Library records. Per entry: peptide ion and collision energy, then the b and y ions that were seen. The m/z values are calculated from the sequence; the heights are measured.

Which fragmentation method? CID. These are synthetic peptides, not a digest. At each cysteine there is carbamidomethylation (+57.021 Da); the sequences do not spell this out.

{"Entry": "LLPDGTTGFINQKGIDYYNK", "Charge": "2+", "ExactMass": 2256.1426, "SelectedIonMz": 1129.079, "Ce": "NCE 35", "msms": [[424.219,2,"y3"],[439.255,1,"b4"],[496.277,1,"b5"],[587.282,15,"y4"],[597.324,1,"b6"],[621.809,1,"y10²⁺"],[678.351,1,"y11²⁺"],[693.375,1,"b13²⁺"],[698.372,1,"b7"],[702.309,4,"y5"],[751.886,1,"y12²⁺"],[755.393,1,"b8"],[780.396,1,"y13²⁺"],[815.393,1,"y6"],[830.920,2,"y14²⁺"],[872.415,10,"y7"],[881.444,1,"y15²⁺"],[902.462,2,"b9"],[909.955,29,"y16²⁺"],[917.473,1,"b17²⁺"],[967.468,1,"y17²⁺"],[999.004,5,"b18²⁺"],[1000.510,4,"y8"],[1015.995,100,"y18²⁺"],[1056.026,3,"b19²⁺"],[1072.537,2,"y19²⁺"],[1129.589,1,"b11"],[1242.611,8,"y10"],[1257.647,1,"b12"],[1355.695,6,"y11"],[1385.742,3,"b13"],[1442.764,1,"b14"],[1502.764,3,"y12"],[1555.848,4,"b15"],[1559.785,6,"y13"],[1660.833,3,"y14"],[1670.875,10,"b16"],[1761.881,1,"y15"],[1818.902,1,"y16"],[1833.938,2,"b17"],[1997.001,2,"b18"]]}

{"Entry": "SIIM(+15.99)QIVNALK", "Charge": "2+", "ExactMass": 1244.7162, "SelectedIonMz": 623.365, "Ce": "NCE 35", "msms": [[201.123,5,"b2"],[260.197,5,"y2"],[314.207,6,"b3"],[331.234,8,"y3"],[393.248,1,"y7²⁺"],[445.277,28,"y4"],[461.243,9,"b4"],[466.765,10,"y8²⁺"],[523.307,100,"y9²⁺"],[544.345,23,"y5"],[589.301,5,"b5"],[657.429,11,"y6"],[702.385,11,"b6"],[785.488,21,"y7"],[801.454,13,"b7"],[915.497,6,"b8"],[932.523,24,"y8"],[986.534,7,"b9"],[1045.607,11,"y9"],[1099.618,16,"b10"]]}

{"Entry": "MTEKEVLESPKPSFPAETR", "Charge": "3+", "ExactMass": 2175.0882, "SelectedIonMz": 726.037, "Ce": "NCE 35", "msms": [[233.095,2,"b2"],[276.167,23,"y2"],[287.153,3,"y5²⁺"],[310.141,2,"b5²⁺"],[362.138,2,"b3"],[404.203,3,"y7²⁺"],[405.209,4,"y3"],[416.218,3,"b7²⁺"],[452.730,13,"y8²⁺"],[476.246,3,"y4"],[490.233,7,"b4"],[516.777,16,"y9²⁺"],[524.255,6,"b9²⁺"],[565.304,15,"y10²⁺"],[572.781,9,"b10²⁺"],[573.299,25,"y5"],[608.820,64,"y11²⁺"],[619.276,21,"b5"],[673.341,35,"y12²⁺"],[685.355,40,"b12²⁺"],[718.344,37,"b6"],[720.367,39,"y6"],[728.871,1,"b13²⁺"],[729.883,4,"y13²⁺"],[779.417,31,"y14²⁺"],[802.405,12,"b14²⁺"],[807.400,21,"y7"],[831.428,20,"b7"],[843.938,62,"y15²⁺"],[886.450,20,"b16²⁺"],[904.452,100,"y8"],[907.986,20,"y16²⁺"],[950.972,23,"b17²⁺"],[960.471,30,"b8"],[972.507,51,"y17²⁺"],[1001.496,13,"b18²⁺"],[1023.031,19,"y18²⁺"],[1032.547,10,"y9"],[1047.503,20,"b9"],[1129.600,12,"y10"],[1144.555,3,"b10"],[1216.632,2,"y11"],[1272.650,5,"b11"],[1458.759,1,"y13"],[1603.804,1,"b14"]]}

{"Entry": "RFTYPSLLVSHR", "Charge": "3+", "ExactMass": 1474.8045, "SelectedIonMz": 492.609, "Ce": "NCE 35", "msms": [[156.593,1,"y2²⁺"],[175.119,11,"y1"],[200.109,3,"y3²⁺"],[203.116,1,"b3²⁺"],[249.643,11,"y4²⁺"],[304.177,1,"b2"],[306.185,19,"y5²⁺"],[312.178,14,"y2"],[333.174,3,"b5²⁺"],[362.727,15,"y6²⁺"],[376.690,9,"b6²⁺"],[399.210,100,"y3"],[405.224,3,"b3"],[406.243,2,"y7²⁺"],[433.232,9,"b7²⁺"],[454.769,13,"y8²⁺"],[489.774,1,"b8²⁺"],[498.278,73,"y4"],[536.301,1,"y9²⁺"],[539.308,7,"b9²⁺"],[568.288,31,"b4"],[582.824,2,"b10²⁺"],[586.825,4,"y10²⁺"],[611.362,76,"y5"],[651.354,5,"b11²⁺"],[660.359,6,"y11²⁺"],[665.341,1,"b5"],[724.446,13,"y6"],[752.373,35,"b6"],[811.478,7,"y7"],[865.457,76,"b7"],[908.531,2,"y8"],[978.541,21,"b8"],[1071.595,1,"y9"],[1077.609,1,"b9"],[1164.641,1,"b10"],[1172.642,1,"y10"]]}

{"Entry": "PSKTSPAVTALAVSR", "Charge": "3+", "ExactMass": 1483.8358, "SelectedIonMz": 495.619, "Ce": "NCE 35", "msms": [[157.097,1,"b3²⁺"],[175.119,4,"y1"],[181.113,1,"y3²⁺"],[185.092,3,"b2"],[251.137,1,"b5²⁺"],[262.151,15,"y2"],[273.174,4,"y5²⁺"],[308.692,2,"y6²⁺"],[313.187,5,"b3"],[335.182,4,"b7²⁺"],[359.216,15,"y7²⁺"],[361.219,68,"y3"],[384.716,43,"b8²⁺"],[408.751,5,"y8²⁺"],[414.235,3,"b4"],[432.257,98,"y4"],[435.240,39,"b9²⁺"],[470.759,71,"b10²⁺"],[501.267,7,"b5"],[527.301,51,"b11²⁺"],[536.311,1,"y11²⁺"],[545.341,100,"y5"],[562.819,42,"b12²⁺"],[586.835,1,"y12²⁺"],[598.320,2,"b6"],[612.353,15,"b13²⁺"],[616.378,34,"y6"],[650.883,2,"y13²⁺"],[655.869,6,"b14²⁺"],[669.357,10,"b7"],[694.399,2,"y14²⁺"],[717.425,36,"y7"],[768.425,21,"b8"],[816.494,3,"y8"],[869.473,4,"b9"],[887.531,1,"y9"],[940.510,3,"b10"],[984.584,1,"y10"],[1053.594,1,"b11"],[1124.631,1,"b12"]]}